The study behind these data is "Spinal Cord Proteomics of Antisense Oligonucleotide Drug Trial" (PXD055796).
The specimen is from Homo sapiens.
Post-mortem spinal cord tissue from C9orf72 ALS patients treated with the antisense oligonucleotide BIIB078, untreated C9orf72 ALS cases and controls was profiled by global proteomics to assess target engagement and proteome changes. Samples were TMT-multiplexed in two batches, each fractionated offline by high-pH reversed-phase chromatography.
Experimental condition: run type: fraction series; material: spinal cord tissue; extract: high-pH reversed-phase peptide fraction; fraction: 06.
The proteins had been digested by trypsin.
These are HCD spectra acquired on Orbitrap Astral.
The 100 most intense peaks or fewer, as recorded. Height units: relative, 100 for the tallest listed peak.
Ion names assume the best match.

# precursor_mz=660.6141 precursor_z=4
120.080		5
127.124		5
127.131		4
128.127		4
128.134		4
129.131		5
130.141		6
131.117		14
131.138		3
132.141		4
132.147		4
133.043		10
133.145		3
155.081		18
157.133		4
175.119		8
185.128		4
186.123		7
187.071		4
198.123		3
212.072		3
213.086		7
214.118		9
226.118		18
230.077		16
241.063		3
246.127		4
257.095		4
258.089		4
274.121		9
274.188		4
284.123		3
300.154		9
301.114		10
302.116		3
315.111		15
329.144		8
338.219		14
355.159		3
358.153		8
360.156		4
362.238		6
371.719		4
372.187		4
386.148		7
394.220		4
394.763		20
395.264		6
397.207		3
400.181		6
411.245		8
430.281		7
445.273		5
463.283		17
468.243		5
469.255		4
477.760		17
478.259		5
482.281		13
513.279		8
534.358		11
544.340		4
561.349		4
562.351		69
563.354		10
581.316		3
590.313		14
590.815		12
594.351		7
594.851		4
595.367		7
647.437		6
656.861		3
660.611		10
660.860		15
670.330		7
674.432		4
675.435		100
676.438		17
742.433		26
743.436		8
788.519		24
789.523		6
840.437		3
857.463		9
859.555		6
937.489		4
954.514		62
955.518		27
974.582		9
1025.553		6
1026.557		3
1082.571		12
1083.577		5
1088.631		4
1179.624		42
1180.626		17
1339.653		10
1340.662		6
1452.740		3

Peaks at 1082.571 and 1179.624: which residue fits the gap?
The gap amounts to 97.053; the matching residue is proline (P) at residue mass 97.053.

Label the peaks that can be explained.
675.435 = b4, 562.351 = b3, 954.514 = y8, 1179.624 = y11, 955.518 = y8 M+1, 742.433 = y6, 788.519 = b5, 155.081 = PG internal, 226.118 = PGA internal, 1180.626 = y11 M+1, 463.283 = b2, 676.438 = b4 M+1, 477.760 = y8++, 230.077 = DN internal, 315.111 = C[Carbamidomethyl]PG internal, 660.860 = precursor++++ M+1, 590.313 = y11++, 482.281 = y4, 590.815 = y11++ M+1, 1082.571 = y10, 534.358 = a3, 1339.653 = y12, 660.611 = precursor++++, 301.114 = ADN internal, 563.354 = b3 M+1, 133.043 = Imm-C(cam), 857.463 = y7, 274.121 = IC[Carbamidomethyl] internal, 300.154 = LAD internal, 974.582 = b7, 214.118 = NV internal, 743.436 = y6 M+1, 513.279 = y9++, 175.119 = y1, 329.144 = DNV internal, 411.245 = y3, 386.148 = C[Carbamidomethyl]PGA internal, 670.330 = y12++, 595.367 = y5, 213.086 = PD internal, 186.123 = NV-CO internal, 1340.662 = y12 M+1, 1025.553 = y9, 647.437 = a4, 789.523 = b5 M+1, 400.181 = ADNV internal, 859.555 = b6, 130.141 = reporter ion, 362.238 = b1, 478.259 = y8++ M+1, 1083.577 = y10 M+1, 129.131 = reporter ion, 120.080 = Imm-F, 127.124 = reporter ion, 445.273 = b2-H2O, 394.220 = y3-NH3, 127.131 = reporter ion, 360.156 = PDF internal, 246.127 = IC[Carbamidomethyl]-CO internal, 185.128 = LA internal, 258.089 = C[Carbamidomethyl]P internal, 132.147 = reporter ion, 187.071 = AD internal, 469.255 = FLAH internal, 1088.631 = b8, 274.188 = y2, 544.340 = b3-H2O, 371.719 = y6++, 132.141 = reporter ion, 157.133 = LA-CO internal, 937.489 = y8-NH3, 128.134 = reporter ion, 128.127 = reporter ion, 131.138 = reporter ion, 1452.740 = y13, 1026.557 = y9 M+1, 284.123 = APD internal, 302.116 = ADN internal M+1, 133.145 = reporter ion, 840.437 = y7-NH3, 581.316 = y11-H2O++

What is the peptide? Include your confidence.
[TMTpro]-GTVLLADNVIC[Carbamidomethyl]PGAPDFLAHVR
Match confidence: confident, 99%

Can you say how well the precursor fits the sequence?
By calculation the m/z is 660.6129, which means an error of +1.8 ppm.

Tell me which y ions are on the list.
y1, y2, y3, y4, y5, y6, y7, y8, y9, y10, y11, y12 and y13.